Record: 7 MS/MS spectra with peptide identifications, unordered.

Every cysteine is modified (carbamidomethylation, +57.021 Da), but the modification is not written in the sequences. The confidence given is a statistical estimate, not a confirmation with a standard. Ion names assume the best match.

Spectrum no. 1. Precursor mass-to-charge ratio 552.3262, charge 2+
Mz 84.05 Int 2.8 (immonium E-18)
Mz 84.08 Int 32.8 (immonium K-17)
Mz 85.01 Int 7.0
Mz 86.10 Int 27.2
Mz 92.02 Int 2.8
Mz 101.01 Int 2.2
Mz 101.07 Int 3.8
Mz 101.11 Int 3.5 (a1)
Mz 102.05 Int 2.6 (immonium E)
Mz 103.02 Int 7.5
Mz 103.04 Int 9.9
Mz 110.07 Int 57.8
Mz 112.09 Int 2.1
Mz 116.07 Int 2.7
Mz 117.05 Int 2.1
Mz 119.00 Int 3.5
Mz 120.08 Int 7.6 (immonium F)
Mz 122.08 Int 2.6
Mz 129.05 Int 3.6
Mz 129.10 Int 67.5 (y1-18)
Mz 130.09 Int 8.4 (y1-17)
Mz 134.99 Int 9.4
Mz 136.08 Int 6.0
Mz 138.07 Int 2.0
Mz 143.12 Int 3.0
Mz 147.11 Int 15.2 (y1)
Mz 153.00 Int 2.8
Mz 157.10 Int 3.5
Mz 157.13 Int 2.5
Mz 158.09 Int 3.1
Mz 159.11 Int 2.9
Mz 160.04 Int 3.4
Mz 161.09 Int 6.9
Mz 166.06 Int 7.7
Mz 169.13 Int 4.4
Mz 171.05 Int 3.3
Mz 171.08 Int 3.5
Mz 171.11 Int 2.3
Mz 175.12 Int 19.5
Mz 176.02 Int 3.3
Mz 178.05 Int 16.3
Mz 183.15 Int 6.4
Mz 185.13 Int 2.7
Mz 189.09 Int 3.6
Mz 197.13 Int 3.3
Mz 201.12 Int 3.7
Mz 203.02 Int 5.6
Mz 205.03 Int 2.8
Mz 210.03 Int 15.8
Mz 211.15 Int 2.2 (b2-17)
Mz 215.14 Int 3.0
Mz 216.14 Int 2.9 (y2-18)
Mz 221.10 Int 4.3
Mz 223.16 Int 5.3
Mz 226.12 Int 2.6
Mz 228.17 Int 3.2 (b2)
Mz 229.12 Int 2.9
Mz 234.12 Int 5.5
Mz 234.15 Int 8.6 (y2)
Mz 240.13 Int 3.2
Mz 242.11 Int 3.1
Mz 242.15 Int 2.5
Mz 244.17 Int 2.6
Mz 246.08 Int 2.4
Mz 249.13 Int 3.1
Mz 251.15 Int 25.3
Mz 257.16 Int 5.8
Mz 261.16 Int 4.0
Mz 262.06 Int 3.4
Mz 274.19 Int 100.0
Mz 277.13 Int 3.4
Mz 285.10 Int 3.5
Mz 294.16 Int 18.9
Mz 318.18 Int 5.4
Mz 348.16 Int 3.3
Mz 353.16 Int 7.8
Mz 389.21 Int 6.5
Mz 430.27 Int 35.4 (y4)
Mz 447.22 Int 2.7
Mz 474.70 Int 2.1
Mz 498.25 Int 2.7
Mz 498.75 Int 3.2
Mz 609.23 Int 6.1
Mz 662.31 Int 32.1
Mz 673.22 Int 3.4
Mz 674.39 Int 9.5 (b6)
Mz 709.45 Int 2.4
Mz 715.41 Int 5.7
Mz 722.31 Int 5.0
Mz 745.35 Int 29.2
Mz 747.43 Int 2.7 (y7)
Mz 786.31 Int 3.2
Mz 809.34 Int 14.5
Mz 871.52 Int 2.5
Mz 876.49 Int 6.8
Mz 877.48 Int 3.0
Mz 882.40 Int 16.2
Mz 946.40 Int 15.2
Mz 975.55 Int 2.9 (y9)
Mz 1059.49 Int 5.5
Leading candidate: KVEAFVPVSK [good, 90%]
Precursor mass error: -0.7 ppm

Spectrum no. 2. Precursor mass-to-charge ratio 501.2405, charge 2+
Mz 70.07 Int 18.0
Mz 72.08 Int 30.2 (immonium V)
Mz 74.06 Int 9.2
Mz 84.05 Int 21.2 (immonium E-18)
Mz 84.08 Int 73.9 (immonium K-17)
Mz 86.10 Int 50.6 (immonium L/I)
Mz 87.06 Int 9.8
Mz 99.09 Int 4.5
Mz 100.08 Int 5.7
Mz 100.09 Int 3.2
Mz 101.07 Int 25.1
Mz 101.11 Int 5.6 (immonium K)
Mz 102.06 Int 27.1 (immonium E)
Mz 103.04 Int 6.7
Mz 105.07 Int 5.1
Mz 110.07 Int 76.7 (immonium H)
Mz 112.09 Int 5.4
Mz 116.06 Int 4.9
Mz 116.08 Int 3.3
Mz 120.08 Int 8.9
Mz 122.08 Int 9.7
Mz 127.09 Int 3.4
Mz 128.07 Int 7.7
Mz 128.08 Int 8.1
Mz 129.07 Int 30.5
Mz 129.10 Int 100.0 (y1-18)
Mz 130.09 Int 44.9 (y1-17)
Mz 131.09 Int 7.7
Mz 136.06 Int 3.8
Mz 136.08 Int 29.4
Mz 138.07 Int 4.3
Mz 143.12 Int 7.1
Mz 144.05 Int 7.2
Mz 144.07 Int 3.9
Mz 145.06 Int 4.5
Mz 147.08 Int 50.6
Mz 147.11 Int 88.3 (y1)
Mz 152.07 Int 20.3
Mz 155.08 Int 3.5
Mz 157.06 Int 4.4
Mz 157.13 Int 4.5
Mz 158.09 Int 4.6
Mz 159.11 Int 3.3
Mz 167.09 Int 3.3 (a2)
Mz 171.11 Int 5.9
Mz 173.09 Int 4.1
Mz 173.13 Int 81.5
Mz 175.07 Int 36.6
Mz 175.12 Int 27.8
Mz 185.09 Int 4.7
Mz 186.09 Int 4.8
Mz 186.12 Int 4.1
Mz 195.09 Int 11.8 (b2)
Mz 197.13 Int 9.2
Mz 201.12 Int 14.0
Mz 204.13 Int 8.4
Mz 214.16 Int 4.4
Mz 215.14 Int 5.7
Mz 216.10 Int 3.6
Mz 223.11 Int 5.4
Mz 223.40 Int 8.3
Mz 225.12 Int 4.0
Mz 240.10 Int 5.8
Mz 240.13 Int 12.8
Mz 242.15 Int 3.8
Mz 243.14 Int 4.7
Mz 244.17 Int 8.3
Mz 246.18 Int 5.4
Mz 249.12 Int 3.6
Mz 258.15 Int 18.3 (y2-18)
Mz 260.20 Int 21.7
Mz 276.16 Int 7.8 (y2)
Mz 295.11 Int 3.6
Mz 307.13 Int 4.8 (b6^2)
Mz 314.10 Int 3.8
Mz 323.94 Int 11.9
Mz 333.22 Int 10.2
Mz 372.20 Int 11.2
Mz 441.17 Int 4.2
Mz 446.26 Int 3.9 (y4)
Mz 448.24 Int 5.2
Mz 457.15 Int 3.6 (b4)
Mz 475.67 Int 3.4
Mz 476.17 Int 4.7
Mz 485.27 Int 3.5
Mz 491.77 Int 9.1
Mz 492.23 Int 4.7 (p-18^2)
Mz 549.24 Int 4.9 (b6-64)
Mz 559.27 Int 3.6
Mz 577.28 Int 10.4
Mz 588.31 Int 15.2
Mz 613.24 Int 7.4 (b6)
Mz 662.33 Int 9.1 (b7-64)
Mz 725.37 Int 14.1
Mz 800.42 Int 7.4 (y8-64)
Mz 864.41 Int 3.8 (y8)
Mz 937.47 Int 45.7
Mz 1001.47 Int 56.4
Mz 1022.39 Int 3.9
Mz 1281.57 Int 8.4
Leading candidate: HGDM[Oxidation]VGLEK [firm, 99%]
Precursor mass error: +1.7 ppm

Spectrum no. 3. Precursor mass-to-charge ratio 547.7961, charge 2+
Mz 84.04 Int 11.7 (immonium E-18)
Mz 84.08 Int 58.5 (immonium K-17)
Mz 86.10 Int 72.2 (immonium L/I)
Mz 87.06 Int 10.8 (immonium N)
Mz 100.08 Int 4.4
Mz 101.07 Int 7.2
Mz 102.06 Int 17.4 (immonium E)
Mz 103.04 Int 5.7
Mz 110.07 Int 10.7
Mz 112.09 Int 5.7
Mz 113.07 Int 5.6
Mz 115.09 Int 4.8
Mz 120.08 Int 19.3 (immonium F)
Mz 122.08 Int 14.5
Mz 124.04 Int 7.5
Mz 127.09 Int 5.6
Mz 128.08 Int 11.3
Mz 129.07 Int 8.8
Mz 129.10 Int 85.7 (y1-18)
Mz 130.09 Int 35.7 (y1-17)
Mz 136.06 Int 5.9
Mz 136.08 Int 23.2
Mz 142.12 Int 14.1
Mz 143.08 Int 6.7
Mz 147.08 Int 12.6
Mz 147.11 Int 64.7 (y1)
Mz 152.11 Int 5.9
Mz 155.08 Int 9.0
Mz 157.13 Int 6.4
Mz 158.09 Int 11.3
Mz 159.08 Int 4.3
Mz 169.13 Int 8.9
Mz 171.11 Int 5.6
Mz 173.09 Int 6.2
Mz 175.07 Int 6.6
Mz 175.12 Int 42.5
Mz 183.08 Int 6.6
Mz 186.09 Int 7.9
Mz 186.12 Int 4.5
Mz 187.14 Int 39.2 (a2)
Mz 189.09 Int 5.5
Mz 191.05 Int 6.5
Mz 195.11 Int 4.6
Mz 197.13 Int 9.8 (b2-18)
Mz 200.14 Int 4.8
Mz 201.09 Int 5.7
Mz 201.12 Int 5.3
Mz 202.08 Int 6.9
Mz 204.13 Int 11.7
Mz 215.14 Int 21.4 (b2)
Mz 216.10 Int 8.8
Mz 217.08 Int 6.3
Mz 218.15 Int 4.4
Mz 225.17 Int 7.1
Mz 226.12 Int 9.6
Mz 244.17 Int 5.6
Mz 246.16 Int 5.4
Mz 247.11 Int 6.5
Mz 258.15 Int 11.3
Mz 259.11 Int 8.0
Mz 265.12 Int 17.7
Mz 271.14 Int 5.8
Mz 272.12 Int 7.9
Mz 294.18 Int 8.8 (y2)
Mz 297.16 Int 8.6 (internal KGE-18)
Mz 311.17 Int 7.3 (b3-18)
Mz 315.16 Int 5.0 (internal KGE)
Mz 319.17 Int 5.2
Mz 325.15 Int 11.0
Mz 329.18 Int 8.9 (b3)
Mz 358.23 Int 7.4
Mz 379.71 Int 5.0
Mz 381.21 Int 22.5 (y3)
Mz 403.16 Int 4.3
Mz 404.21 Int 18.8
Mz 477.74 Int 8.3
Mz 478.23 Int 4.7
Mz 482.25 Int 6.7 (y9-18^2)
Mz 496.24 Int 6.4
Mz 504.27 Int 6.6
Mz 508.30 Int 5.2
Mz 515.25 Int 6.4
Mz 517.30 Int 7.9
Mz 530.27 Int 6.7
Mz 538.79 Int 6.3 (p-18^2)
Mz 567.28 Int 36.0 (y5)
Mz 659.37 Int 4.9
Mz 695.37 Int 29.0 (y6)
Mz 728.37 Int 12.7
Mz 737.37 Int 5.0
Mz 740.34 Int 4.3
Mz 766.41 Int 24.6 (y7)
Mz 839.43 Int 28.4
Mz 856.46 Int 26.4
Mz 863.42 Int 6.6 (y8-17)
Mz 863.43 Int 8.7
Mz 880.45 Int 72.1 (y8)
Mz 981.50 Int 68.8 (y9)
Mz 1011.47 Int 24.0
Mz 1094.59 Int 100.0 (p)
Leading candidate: LTNAKGESFK [firm, 99%]
Precursor mass error: +0.8 ppm

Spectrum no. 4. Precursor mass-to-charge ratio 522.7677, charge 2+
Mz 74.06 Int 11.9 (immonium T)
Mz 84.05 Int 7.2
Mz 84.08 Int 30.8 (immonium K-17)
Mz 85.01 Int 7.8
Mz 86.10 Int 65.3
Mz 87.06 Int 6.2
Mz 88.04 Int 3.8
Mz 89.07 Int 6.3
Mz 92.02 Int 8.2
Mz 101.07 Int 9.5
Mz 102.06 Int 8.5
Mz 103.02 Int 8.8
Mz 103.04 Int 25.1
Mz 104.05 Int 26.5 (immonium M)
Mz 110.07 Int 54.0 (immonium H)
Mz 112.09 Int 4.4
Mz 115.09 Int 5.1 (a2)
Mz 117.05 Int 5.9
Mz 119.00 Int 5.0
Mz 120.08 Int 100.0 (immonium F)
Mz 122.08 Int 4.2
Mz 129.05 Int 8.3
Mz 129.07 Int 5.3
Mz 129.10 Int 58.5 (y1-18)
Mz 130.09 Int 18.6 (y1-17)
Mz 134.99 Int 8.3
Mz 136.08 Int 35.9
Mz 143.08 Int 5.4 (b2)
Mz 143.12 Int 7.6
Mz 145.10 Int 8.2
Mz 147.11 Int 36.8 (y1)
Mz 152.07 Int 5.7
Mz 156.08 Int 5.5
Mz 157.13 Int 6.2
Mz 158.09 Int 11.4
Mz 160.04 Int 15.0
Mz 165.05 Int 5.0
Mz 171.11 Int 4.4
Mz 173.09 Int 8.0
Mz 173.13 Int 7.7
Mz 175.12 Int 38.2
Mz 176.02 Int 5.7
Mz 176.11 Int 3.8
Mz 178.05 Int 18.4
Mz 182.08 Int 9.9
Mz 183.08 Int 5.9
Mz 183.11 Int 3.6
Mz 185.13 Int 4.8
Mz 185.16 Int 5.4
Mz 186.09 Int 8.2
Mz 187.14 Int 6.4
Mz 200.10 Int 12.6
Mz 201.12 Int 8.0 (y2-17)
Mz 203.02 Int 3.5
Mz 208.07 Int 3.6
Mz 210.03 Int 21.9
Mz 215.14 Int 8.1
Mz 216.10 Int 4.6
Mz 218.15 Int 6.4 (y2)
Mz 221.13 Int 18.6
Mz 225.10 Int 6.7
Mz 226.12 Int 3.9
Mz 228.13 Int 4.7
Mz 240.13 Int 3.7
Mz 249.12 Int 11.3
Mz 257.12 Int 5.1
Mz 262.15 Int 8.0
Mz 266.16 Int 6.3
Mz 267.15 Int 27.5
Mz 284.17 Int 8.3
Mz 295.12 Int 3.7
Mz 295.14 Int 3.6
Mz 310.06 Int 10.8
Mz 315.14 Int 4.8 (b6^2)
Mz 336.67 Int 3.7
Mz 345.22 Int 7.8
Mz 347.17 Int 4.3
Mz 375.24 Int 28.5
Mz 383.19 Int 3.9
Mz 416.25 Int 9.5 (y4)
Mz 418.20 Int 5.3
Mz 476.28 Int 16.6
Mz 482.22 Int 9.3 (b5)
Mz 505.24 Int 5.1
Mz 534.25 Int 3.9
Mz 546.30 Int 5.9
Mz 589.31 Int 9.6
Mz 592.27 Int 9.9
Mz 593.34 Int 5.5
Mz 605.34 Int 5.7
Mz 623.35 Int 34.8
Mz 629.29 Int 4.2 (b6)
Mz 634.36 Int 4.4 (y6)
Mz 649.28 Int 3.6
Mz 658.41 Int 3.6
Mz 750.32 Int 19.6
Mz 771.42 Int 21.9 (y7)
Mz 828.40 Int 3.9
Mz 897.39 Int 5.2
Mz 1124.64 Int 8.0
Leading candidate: AAMHAFPTAK [firm, 99%]
Precursor mass error: -1.3 ppm

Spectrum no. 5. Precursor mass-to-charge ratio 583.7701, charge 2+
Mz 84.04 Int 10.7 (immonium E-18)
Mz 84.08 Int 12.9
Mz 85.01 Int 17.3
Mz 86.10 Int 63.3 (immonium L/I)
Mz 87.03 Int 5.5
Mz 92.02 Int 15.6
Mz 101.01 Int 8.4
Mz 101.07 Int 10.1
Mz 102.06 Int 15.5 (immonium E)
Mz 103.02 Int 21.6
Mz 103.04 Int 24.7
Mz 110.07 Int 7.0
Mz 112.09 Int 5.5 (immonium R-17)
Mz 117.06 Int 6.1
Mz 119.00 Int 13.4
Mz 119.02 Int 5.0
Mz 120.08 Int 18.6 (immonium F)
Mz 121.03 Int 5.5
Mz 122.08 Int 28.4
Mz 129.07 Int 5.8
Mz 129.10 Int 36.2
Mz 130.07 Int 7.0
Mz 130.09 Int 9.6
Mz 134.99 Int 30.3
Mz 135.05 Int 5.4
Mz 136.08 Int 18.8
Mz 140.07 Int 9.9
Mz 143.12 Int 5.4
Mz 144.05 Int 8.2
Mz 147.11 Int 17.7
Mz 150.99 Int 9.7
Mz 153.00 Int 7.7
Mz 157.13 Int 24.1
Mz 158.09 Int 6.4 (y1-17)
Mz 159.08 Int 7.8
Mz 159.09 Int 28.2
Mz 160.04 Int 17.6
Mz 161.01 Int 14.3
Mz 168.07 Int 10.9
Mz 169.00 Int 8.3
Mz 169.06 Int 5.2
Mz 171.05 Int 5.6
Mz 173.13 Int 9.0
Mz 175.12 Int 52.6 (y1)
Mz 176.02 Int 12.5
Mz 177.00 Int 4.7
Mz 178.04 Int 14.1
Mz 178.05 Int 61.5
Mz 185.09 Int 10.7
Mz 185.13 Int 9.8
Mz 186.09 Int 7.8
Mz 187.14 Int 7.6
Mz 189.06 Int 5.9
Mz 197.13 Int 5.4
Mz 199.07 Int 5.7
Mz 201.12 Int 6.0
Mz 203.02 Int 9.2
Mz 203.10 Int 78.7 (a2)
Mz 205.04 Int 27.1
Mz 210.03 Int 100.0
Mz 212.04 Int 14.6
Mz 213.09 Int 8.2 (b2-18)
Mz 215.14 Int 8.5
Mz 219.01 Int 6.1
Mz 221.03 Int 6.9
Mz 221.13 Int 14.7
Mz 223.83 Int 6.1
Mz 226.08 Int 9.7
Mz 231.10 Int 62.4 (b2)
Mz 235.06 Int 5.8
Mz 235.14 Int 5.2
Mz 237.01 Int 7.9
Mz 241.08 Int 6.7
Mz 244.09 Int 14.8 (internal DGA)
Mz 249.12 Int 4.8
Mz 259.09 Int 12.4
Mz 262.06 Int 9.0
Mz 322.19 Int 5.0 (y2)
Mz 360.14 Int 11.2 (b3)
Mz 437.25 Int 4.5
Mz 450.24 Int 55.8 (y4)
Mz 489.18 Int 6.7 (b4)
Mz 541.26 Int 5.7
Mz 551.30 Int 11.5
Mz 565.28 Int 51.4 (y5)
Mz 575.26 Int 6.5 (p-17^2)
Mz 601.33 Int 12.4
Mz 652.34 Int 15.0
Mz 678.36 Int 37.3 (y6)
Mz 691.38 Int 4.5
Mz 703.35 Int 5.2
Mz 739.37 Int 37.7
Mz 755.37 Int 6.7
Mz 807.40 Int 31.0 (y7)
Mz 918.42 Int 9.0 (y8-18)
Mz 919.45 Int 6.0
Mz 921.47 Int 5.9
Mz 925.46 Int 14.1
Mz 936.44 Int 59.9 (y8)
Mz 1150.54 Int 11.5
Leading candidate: TEEEIDGAFR [firm, 99%]
Precursor mass error: +0.4 ppm

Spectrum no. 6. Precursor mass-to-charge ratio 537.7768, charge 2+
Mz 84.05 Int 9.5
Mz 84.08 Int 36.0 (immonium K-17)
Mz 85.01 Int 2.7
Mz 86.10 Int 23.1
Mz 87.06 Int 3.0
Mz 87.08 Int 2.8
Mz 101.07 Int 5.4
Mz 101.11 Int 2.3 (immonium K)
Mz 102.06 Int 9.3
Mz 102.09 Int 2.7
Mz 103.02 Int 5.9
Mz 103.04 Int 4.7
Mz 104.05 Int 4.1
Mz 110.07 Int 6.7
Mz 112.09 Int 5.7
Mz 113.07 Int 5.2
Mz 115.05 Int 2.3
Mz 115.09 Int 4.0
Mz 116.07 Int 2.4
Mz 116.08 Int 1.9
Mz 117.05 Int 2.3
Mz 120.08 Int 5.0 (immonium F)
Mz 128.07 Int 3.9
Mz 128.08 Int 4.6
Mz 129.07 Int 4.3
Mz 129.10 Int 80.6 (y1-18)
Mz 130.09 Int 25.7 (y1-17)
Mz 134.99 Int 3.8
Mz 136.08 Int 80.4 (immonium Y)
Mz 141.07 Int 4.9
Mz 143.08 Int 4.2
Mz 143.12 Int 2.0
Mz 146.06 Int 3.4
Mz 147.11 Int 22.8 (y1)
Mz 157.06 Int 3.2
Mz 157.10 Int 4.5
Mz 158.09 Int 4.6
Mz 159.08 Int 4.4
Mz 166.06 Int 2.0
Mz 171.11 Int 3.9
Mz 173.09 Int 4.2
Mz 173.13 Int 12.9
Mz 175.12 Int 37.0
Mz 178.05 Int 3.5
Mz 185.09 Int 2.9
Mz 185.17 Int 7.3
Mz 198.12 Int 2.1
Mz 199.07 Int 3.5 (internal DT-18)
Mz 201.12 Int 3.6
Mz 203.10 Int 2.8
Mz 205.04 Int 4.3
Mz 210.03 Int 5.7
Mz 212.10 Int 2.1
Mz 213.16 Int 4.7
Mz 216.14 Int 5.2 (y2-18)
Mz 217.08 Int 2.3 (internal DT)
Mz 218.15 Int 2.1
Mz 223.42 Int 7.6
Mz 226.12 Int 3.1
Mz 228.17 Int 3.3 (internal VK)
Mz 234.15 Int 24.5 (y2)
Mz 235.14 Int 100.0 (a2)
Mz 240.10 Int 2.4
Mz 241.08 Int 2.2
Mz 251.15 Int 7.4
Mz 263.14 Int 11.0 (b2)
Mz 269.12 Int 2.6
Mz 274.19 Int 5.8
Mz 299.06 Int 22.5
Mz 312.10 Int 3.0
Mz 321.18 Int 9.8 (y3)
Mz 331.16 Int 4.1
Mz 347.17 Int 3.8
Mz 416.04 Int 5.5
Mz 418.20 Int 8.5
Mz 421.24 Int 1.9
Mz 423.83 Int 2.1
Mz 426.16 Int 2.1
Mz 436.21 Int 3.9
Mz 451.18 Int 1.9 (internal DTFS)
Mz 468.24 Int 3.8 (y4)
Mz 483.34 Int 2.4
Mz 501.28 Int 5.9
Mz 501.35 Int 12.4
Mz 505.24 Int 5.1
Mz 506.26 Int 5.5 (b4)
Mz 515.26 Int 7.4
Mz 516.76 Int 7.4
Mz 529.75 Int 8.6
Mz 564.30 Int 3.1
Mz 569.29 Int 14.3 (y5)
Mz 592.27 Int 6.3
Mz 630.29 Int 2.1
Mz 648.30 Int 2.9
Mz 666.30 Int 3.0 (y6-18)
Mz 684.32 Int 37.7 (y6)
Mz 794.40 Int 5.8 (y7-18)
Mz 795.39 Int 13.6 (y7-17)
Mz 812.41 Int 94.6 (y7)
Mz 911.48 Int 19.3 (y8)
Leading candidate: YVKDTFSSK [firm, 99%]
Precursor mass error: -0.3 ppm

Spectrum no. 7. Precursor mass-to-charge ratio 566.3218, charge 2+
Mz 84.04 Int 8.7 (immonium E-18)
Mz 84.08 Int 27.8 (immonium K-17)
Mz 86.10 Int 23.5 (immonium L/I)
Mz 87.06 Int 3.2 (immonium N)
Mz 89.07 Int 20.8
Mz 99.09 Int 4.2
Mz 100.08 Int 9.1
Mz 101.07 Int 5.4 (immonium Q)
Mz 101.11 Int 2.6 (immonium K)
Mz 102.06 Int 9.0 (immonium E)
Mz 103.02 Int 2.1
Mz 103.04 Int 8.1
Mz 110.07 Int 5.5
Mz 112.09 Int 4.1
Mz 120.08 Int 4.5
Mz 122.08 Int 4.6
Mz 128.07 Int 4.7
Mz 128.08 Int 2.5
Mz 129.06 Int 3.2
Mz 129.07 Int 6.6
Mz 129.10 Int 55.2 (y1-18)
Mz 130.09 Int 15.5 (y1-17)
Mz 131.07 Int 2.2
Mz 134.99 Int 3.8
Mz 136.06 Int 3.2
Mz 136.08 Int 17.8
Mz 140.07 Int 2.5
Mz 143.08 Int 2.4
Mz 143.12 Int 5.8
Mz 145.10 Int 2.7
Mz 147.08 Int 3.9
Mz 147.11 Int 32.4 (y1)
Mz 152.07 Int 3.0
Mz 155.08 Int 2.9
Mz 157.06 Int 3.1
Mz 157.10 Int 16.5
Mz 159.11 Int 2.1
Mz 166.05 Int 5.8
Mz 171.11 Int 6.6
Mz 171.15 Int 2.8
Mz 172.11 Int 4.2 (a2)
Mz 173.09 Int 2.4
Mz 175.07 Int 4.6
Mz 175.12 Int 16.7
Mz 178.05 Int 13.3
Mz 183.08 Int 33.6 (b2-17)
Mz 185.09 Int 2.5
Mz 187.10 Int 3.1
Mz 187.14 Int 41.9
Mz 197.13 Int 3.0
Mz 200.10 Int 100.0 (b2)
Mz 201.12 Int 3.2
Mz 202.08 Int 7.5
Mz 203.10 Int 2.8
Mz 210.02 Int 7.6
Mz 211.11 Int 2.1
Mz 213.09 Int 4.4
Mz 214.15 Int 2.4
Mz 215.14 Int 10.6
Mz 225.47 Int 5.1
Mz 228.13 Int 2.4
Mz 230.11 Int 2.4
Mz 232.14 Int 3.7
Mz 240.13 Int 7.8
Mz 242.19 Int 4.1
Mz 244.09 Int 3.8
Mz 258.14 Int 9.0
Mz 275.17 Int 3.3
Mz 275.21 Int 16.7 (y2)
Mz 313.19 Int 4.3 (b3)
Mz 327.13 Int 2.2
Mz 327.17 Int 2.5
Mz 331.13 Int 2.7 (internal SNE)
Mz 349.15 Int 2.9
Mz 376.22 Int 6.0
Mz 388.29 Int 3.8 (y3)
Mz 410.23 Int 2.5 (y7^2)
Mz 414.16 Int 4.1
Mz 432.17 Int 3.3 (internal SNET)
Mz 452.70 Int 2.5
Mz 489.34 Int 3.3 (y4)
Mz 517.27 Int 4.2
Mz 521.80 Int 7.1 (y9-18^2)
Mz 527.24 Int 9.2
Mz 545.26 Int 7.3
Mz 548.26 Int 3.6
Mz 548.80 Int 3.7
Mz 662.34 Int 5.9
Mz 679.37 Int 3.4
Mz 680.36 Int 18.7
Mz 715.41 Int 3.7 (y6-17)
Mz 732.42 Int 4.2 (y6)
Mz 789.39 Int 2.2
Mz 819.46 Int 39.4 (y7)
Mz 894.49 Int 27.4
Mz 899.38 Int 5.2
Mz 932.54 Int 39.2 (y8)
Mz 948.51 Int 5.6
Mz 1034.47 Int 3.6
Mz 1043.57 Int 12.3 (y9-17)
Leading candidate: AQISNETIKK [firm, 99%]
Precursor mass error: -0.4 ppm

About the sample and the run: The study covers Chlamydomonas reinhardtii and Saccharomyces cerevisiae. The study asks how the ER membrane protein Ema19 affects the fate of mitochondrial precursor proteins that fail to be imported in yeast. Proteolysis: trypsin. Instrument for these spectra: Q Exactive HF. These are deconvoluted peaks, so an ion of higher charge, the precursor included, can appear at its 1+ m/z.